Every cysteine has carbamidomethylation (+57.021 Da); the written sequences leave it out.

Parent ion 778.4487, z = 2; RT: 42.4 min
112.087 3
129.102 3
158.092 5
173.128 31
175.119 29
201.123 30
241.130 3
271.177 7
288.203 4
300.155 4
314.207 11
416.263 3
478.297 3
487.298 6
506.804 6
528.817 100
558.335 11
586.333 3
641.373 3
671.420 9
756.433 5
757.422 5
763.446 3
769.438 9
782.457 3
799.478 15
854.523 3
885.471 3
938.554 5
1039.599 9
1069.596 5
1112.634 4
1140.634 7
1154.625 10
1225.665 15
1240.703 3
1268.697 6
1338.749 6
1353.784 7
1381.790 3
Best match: SLLADTRQLAAQLR
P(correct): 99%
Chemical formula: C66H118N22O21; Explained intensity: 92%; Bond coverage: 12 of 13; Observed mass: 1554.883 Da; Residues the ladder does not order: S1-L2
Ions assigned:
112.087 3 R-NH3 immonium
129.102 3 ?
158.092 5 y1-NH3
173.128 31 a2
175.119 29 y1
201.123 30 b2
241.130 3 ?
271.177 7 y2-NH3
288.203 4 y2
300.155 4 int(LAD)
314.207 11 b3
416.263 3 y3
478.297 3 y8++
487.298 6 y4
506.804 6 ?
528.817 100 y9++
558.335 11 y5
586.333 3 y10++
641.373 3 ?
671.420 9 y6
756.433 5 ?
757.422 5 b7
763.446 3 ?
769.438 9 prec-H2O++
782.457 3 y7-NH3
799.478 15 y7
854.523 3 ?
885.471 3 b8
938.554 5 y8-NH3
1039.599 9 y9-NH3
1069.596 5 b10
1112.634 4 ?
1140.634 7 b11
1154.625 10 y10-NH3
1225.665 15 y11-NH3
1240.703 3 a12
1268.697 6 b12
1338.749 6 y12-NH3
1353.784 7 a13
1381.790 3 b13

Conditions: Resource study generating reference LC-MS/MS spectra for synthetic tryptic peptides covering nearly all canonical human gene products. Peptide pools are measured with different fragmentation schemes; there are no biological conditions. Conditions of this sample: run type: standard. Fragmentation: HCD. No biological sample was used; the peptides were synthesised.